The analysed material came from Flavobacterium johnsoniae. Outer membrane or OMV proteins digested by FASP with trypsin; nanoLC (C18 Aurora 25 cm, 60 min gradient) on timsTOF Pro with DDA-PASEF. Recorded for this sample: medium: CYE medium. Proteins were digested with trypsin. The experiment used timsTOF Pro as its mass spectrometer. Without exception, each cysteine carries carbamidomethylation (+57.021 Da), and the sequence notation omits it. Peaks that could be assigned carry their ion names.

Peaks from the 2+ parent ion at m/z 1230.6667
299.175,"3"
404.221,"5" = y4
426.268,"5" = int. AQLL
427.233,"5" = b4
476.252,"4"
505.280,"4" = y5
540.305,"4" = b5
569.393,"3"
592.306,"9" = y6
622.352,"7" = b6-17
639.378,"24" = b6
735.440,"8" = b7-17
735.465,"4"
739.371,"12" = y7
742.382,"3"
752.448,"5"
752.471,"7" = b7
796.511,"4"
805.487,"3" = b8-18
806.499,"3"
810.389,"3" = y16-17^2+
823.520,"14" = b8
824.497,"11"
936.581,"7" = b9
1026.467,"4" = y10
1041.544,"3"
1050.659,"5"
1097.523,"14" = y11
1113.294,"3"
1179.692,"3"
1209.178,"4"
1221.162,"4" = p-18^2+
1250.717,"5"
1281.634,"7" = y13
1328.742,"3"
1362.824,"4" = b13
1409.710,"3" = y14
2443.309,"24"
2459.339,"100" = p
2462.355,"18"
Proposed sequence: NAQLLVLAINQALASEAFSTAGTR via the M+1 peak, probability 0.55 / NAQLLVLAIN(+0.98)QALASEAFSTAGTR, probability 0.30
The 1 Da shift has two readings: isotope or deamidation.
Source protein: Quinol:cytochrome c oxidoreductase iron-sulfur protein (SAMN05444388_101280, A0A1M5G6W1) | Protein positions: 356-379 | Species: Flavobacterium johnsoniae | Precursor neutral mass: 2459.319 Da (M+1 peak)